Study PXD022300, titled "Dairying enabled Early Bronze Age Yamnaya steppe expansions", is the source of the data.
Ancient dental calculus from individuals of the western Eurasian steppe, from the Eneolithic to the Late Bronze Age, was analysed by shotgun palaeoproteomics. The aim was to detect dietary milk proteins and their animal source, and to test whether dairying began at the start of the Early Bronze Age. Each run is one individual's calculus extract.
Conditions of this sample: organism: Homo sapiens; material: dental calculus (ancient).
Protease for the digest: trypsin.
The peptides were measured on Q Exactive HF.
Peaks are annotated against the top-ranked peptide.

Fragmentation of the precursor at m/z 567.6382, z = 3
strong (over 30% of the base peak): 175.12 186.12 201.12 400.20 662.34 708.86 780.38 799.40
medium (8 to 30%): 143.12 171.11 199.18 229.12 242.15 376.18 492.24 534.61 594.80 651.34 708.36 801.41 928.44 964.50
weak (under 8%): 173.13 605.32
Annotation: y1 +R 175.12 | y4 +TTN(deam) 492.24 | y5 +L 605.32 | y6 +G 662.34 | y7 +H 799.40 | y7++ 400.20 | y8 +Q(deam) 928.44 | y10++ +FI 594.80 | y11++ +L 651.34 | y12++ +D 708.86 | y14++ +GK 801.41 | y14+++ 534.61 | GL-CO internal 143.12 | GL internal 171.11 | GK internal 186.12 | DL-CO internal 201.12 | DL internal 229.12 | DLF internal 376.18
Peptide call: VGKDLFIQ(deam)HGLTTN(deam)R, probability 0.99
PTMs: deamidation on Q8 and deamidation on N14
Bond coverage: 10 of 14
Residues the ladder does not order: G2-K3, F6-I7, T12-N14